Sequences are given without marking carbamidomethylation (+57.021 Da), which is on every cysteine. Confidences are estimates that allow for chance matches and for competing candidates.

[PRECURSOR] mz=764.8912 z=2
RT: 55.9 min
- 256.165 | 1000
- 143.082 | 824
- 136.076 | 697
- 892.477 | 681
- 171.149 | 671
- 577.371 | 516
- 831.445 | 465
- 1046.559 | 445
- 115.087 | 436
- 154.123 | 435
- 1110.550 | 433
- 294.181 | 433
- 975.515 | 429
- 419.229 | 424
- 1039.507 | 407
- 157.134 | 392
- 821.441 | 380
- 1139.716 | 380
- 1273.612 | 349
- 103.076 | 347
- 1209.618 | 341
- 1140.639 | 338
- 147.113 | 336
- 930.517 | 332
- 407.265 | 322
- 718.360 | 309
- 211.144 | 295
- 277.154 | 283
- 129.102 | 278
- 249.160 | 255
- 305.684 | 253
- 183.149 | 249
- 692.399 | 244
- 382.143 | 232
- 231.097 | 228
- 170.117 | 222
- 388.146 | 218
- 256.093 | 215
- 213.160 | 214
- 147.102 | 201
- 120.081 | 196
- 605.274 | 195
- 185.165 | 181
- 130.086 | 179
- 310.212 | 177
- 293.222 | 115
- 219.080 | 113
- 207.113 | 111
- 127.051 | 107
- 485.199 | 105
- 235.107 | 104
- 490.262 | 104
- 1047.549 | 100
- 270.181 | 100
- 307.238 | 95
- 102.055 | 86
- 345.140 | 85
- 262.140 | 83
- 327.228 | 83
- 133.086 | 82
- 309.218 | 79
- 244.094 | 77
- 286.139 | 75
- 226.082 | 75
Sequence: (carb)-VIYAM(ox)AEDGLLFK
Est. probability: 90%
Elemental formula: C70H109N15O21S | Error: +2.3 ppm | Intensity explained: 55% | Bonds covered: 11 of 12 | Measured neutral mass: 1527.768 Da | Residues whose order the peaks leave open: G9-L10
Matched peaks:
102.055	immonium E
115.087	a1
120.081	immonium F
129.102	y1-H2O
130.086	y1-NH3
136.076	immonium Y
143.082	b1
147.113	y1
207.113	YA-CO internal
219.080	AM(ox) internal
235.107	YA internal
256.165	b2
277.154	y2-NH3
286.139	DGL internal
294.181	y2
382.143	YAM(ox) internal
407.265	y3
419.229	b3
490.262	b4
577.371	y5
692.399	y6
821.441	y7
892.477	y8
975.515	y9-CH4SO
1039.507	y9
1110.550	y10
1209.618	y11-CH4SO
1273.612	y11

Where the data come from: The biological source of the sample is Mus musculus. The digest was prepared with trypsin. Ion dissociation was performed by HCD.